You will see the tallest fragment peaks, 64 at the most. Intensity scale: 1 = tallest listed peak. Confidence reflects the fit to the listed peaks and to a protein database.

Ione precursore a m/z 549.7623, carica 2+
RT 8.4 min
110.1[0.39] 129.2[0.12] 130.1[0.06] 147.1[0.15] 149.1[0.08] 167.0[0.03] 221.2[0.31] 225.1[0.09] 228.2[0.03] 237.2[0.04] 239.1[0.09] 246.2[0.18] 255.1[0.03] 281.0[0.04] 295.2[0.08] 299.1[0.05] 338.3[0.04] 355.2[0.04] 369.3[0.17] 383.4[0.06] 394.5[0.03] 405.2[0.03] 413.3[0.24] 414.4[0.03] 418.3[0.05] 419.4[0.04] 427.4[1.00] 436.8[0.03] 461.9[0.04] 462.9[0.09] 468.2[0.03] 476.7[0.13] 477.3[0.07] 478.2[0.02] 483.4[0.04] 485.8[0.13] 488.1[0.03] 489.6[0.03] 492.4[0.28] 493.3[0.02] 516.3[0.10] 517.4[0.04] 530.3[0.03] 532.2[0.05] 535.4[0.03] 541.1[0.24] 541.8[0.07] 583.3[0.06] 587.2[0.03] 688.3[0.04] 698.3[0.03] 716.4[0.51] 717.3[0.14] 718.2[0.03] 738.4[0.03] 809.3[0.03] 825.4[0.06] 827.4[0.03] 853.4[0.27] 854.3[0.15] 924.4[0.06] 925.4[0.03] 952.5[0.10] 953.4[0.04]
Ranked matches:
1. DREDAEHVK | 0.99
Modifications: none
Monoisotopic mass: 1097.5102 Da
Precursor error: -0.1 ppm
Backbone bonds with an ion: 7 of 8
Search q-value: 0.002
Species: Mus musculus
Precursor neutral mass: 1097.510 Da
Stretches of unproven order: E3-D4
Explained peaks:
427.4 → b7++
716.4 → b6
110.1 → immonium H
492.4 → y8++
853.4 → b7
541.1 → p-H2O++
246.2 → y2
854.3 → b7 M+1
147.1 → y1
717.3 → b6 M+1
476.7 → b8++
129.2 → y1-H2O
516.3 → b4
952.5 → b8
383.4 → y3
583.3 → y5
825.4 → a7
517.4 → b4 M+1
953.4 → b8 M+1
688.3 → a6
587.2 → b5
809.3 → y7-H2O
255.1 → b2-NH3
228.2 → y2-H2O
827.4 → y7

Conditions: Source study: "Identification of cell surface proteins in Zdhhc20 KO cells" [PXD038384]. Taxonomy: Mus musculus. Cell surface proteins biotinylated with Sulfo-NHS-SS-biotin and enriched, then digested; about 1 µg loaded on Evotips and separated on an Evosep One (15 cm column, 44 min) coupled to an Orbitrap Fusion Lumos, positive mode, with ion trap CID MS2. Experimental condition: material: pancreatic cancer cells; genotype: wild type (parental); extract: cell surface biotinylation enrichment. The digesting enzyme was trypsin. These are HCD spectra acquired on Orbitrap Fusion Lumos. Fragment masses are of low resolution, good to about 0.5 m/z.